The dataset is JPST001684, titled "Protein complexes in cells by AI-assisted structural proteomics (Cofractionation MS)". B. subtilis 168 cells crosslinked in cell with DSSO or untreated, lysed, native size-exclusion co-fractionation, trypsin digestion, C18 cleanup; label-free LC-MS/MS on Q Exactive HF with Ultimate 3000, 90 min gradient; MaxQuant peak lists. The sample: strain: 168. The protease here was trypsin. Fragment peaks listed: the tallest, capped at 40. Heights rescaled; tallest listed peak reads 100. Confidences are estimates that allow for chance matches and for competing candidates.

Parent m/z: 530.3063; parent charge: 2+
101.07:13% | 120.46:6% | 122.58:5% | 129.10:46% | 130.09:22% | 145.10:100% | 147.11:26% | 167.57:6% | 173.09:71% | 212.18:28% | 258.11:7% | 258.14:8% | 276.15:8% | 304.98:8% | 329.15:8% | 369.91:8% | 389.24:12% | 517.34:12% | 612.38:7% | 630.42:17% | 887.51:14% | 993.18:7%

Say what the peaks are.
y1 at 147.11, y2 at 276.15, y3 at 389.24, y4 at 517.34, y5 at 630.42, y7 at 887.51, b2 at 173.09, y1-H2O at 129.10, y1-NH3 at 130.09, y2-H2O at 258.14, a2 at 145.10, int. EQ at 258.11, int. AEQ at 329.15, Imm-Q at 101.07

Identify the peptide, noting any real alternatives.
* TAEQIKLEK: 99%

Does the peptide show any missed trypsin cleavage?
Missed after K6; count 1.